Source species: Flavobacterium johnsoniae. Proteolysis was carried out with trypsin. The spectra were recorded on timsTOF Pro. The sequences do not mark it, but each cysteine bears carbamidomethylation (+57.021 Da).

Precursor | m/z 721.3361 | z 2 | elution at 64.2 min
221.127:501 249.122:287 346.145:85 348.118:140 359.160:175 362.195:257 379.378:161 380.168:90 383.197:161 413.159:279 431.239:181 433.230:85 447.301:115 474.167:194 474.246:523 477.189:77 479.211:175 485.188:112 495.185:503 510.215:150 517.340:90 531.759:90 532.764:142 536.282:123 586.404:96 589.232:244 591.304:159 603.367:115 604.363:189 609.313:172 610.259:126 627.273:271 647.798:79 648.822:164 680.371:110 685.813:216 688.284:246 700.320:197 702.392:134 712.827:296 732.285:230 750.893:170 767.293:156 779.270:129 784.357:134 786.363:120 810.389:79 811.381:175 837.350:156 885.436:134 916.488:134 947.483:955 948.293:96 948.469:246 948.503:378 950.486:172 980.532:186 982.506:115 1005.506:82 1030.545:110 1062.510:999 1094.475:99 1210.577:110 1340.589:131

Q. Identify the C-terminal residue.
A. Residue: lysine (K).

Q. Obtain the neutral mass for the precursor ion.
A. The calculation (m/z − 1.00728) × 2 returns 1440.658 Da.

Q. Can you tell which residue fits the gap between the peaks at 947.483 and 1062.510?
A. A difference of 115.027 is observed; it matches aspartate (D), residue mass 115.027.

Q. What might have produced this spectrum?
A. FTMDPDMSASVIK
Reliability: almost certain, 99%

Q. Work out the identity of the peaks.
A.
221.13 → a2
249.12 → b2
348.12 → TMD internal
380.17 → b3
474.25 → y9²⁺
495.19 → b4
517.34 → y5
531.76 → y10²⁺
604.36 → y6
647.80 → y12²⁺
712.83 → precursor-NH3²⁺
947.48 → y9
1062.51 → y10